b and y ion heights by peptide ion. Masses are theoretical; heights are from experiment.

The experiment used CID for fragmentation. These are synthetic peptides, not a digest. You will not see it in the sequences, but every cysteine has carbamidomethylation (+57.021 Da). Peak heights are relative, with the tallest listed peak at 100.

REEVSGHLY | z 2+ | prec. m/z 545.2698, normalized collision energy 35
<pre>
(182.081, 2%) = y1+
(295.165, 7%) = y2+
(398.191, 100%) = b7++
(415.194, 2%) = b3+
(432.224, 2%) = y3+
(454.733, 62%) = b8++
(489.246, 1%) = y4+
(514.262, 3%) = b4+
(576.278, 2%) = y5+
(601.294, 2%) = b5+
(658.315, 10%) = b6+
(675.346, 1%) = y6+
(795.374, 26%) = b7+
(908.458, 1%) = b8+
</pre>

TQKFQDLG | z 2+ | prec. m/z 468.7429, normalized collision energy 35
<pre>
(189.123, 6%) = y2+
(230.114, 25%) = b2+
(304.150, 4%) = y3+
(358.208, 6%) = b3+
(374.685, 12%) = b6++
(418.219, 18%) = y7++
(431.227, 100%) = b7++
(505.277, 4%) = b4+
(579.277, 8%) = y5+
(633.336, 16%) = b5+
(707.372, 53%) = y6+
(748.362, 21%) = b6+
(835.431, 1%) = y7+
</pre>

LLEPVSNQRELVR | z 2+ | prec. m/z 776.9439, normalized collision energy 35
<pre>
(227.175, 2%) = b2+
(387.271, 6%) = y3+
(501.278, 2%) = y8++
(516.314, 4%) = y4+
(599.339, 100%) = y10++
(640.354, 1%) = b11++
(663.860, 4%) = y11++
(720.402, 3%) = y12++
(753.414, 1%) = b7+
(1001.549, 1%) = y8+
(1037.574, 2%) = b9+
(1166.616, 7%) = b10+
(1197.670, 3%) = y10+
(1279.700, 2%) = b11+
(1378.769, 13%) = b12+
</pre>

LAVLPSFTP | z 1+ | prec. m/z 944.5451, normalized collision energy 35
<pre>
(397.281, 2%) = b4+
(548.271, 47%) = y5+
(581.366, 4%) = b6+
(661.356, 14%) = y6+
(728.434, 37%) = b7+
(760.424, 2%) = y7+
(829.482, 100%) = b8+
(831.461, 7%) = y8+
</pre>